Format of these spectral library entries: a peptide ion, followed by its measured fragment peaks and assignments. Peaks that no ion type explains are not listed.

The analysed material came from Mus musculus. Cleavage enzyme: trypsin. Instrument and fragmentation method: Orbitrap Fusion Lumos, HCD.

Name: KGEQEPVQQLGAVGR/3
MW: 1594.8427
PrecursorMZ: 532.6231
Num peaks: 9
175.120 141 y1
459.269 999 y5
572.268 233 b5
572.358 344 y6
633.327 189 b12++
700.417 324 y7
768.399 504 b7
896.454 233 b8
1024.521 259 b9
Est. probability: 99%